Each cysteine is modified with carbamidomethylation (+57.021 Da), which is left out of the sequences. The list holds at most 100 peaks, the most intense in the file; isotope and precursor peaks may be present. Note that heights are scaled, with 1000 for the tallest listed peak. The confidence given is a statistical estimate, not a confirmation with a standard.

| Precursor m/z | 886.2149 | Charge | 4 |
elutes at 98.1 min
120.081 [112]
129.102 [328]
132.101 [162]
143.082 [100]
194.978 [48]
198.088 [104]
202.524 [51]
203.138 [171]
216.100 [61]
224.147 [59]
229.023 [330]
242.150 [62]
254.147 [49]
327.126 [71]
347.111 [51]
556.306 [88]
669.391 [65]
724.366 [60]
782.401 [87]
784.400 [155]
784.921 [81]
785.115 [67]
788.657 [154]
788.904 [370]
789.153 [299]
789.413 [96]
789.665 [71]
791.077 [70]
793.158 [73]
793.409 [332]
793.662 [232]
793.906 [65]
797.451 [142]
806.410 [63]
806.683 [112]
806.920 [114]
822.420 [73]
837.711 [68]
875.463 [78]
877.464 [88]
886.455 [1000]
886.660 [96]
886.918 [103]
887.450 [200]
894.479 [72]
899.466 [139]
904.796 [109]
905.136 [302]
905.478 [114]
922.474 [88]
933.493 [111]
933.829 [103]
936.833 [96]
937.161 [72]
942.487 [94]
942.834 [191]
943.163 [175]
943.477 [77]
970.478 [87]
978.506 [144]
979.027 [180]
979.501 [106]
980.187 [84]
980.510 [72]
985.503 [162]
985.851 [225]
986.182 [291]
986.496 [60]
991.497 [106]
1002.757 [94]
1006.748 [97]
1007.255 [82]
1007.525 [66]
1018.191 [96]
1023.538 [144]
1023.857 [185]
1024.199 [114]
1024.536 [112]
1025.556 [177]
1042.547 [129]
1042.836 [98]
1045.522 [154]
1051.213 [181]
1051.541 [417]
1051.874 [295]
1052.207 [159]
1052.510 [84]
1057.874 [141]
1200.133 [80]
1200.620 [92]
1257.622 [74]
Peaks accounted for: [(120.081, "imm. F"), (132.101, "y1"), (203.138, "y2"), (242.150, "internal-VAA"), (556.306, "b5"), (669.391, "b6"), (782.401, "b14-NH3^2+"), (784.921, "y15-H2O^2+"), (797.451, "b7"), (904.796, "b24^3+"), (905.136, "b24^3+ M+1"), (905.478, "b24^3+ M+2"), (942.487, "b25^3+"), (978.506, "b17^2+"), (985.503, "b26^3+"), (1023.538, "b27^3+"), (1025.556, "b9"), (1042.547, "b18^2+")]
Match: KALQDLQLDQGNQKDFIKAQDLSNLENTVAAL (0.90)
Modifications: none
Elemental formula: C153H253N43O53
Calculated monoisotopic mass: 3540.8424 Da
Error: -3.4 ppm
Intensity explained: 19%
Bonds covered: 12 of 31
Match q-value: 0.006
Protein match: Leucine zipper transcription factor-like protein 1 (LZTFL1, Q9NQ48)
Neutral mass: 3540.830 Da

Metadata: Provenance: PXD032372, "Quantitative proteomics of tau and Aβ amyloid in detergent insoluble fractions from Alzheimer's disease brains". The sample comes from Homo sapiens. Recorded for this sample: material: frontal cortex; clinical group: Alzheimer's disease. Protease for the digest: Lys-N. Data were collected with HCD fragmentation on Orbitrap Eclipse.